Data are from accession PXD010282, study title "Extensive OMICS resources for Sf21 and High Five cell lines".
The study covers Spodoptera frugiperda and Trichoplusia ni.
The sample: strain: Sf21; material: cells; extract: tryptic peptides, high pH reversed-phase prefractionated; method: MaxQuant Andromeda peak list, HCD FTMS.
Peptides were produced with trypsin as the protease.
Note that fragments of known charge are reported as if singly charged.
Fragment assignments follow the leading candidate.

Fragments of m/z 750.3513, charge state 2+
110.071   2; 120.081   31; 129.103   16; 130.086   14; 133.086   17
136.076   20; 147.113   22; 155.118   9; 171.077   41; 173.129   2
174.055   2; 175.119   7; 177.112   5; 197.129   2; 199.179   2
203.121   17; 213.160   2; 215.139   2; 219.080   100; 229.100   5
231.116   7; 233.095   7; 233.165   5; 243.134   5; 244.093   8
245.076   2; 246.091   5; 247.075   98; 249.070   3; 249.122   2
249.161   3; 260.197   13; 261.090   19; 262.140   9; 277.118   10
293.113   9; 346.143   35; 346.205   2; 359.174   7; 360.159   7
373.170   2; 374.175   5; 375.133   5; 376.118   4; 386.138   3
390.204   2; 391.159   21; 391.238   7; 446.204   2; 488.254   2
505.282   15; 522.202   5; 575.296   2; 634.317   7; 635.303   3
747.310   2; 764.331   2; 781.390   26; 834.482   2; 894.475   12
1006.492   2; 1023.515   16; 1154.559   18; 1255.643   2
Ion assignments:
ion	m/z
y1	147.113
y2	260.197
y3	391.238
y4	505.282
y5	634.317
y6	781.390
y7	894.475
y8	1023.515
y9	1154.559
b2	247.075
b3	346.143
y1-18	129.103
y1-17	130.086
y4-17	488.254
y8-17	1006.492
a2	219.080
MV-28 internal	203.121
EI-28 internal	215.139
MV internal	231.116
ME-28 internal	233.095
EI internal	243.134
EN internal	244.093
NM internal	246.091
FE-28 internal	249.122
ME internal	261.090
FE internal	277.118
NML internal	359.174
VME internal	360.159
MEI internal	374.175
ENM internal	375.133
EIF internal	390.204
FEN internal	391.159
FENM internal	522.202
imm(F)	120.081
Best hit: DMVMEIFENMLK
P(correct): 0.99
Modified residues: none | Error: +0.7 ppm | Intensity explained: 77% | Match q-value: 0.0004 | Species: Spodoptera frugiperda | Precursor neutral mass: 1498.688 Da